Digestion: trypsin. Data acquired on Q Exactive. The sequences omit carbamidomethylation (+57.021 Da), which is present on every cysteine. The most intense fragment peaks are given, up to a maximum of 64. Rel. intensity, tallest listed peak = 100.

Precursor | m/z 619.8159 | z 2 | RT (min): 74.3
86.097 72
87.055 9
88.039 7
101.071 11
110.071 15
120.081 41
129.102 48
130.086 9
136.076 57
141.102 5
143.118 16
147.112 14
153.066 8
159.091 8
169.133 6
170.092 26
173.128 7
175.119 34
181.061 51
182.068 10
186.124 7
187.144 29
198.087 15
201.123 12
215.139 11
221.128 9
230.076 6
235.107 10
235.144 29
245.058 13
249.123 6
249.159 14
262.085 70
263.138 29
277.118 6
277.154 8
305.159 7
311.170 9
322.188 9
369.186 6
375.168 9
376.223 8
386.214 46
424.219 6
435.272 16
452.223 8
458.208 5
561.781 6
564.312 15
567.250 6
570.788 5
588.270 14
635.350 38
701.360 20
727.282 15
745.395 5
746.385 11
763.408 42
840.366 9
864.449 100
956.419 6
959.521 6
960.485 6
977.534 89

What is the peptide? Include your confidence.
#1 NM[+15.9949]LTQAELFR	99%

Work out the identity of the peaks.
86.097 → L/I immonium
87.055 → a1
101.071 → Q immonium
120.081 → F immonium
175.119 → y1
187.144 → int. LT-CO
198.087 → b2-CH4SO
215.139 → int. LT
245.058 → b2-NH3
262.085 → b2
305.159 → y2-NH3
311.170 → b3-CH4SO
322.188 → y2
375.168 → b3
424.219 → y7-NH3^2
435.272 → y3
458.208 → b4-H2O
564.312 → y4
635.350 → y5
745.395 → y6-H2O
746.385 → y6-NH3
763.408 → y6
864.449 → y7
959.521 → y8-H2O
977.534 → y8

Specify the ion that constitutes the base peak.
m/z 864.449 is identified as y7, representing the last 7 residues (TQAELFR), charge 1+.

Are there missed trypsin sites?
None.

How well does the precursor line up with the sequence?
Using the theoretical m/z of 619.8135, one obtains an error of +3.8 ppm.

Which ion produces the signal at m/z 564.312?
The signal at m/z 564.312 corresponds to y4, namely the last 4 residues (ELFR), charge 1+.